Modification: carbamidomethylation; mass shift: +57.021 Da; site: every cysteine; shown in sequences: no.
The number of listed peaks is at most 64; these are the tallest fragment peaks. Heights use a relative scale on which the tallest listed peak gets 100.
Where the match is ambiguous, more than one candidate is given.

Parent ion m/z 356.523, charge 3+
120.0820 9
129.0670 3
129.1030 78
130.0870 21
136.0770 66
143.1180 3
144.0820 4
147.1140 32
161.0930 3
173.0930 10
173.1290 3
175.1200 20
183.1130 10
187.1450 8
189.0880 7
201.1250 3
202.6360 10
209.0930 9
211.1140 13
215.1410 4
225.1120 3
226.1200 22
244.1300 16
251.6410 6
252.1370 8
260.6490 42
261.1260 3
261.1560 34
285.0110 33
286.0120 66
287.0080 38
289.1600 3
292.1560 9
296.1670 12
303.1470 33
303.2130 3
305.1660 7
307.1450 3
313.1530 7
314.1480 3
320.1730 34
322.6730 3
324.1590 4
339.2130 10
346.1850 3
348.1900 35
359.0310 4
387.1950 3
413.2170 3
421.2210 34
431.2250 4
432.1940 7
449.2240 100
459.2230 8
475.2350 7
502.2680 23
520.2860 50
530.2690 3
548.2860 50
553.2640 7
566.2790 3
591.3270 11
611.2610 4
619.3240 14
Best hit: YREVATSNK
Confidence: confident
Other contenders: none
Modified residues: none; Elemental formula: C45H74N14O16; Share of listed intensity explained: 45%; Bond coverage: 7 of 8; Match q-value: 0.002; Measured neutral mass: 1066.547 Da; Stretches of unproven order: Y1-R2
Interpreted peaks:
| m/z | ion |
|---|---|
| 147.1140 | y1 |
| 261.1560 | y2 |
| 348.1900 | y3 |
| 320.1730 | b2 |
| 225.1120 | b3 2+ |
| 548.2860 | b4 |
| 619.3240 | b5 |
| 129.1030 | y1-H2O |
| 130.0870 | y1-NH3 |
| 244.1300 | y2-NH3 |
| 431.2250 | y4-H2O |
| 502.2680 | y5-H2O |
| 303.1470 | b2-NH3 |
| 432.1940 | b3-NH3 |
| 421.2210 | a3 |
| 591.3270 | a5 |
| 136.0770 | imm(Y) |

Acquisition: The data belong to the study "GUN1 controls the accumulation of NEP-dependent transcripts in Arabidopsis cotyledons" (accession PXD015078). This sample is of Arabidopsis thaliana origin. Sample details: strain: Col-0; genotype: wild type; material: seedlings (cotyledons); treatment: lincomycin; time: 6 days after sowing; extract: soluble protein fraction. Digest: trypsin. The mass spectrometer used for acquisition was Q Exactive.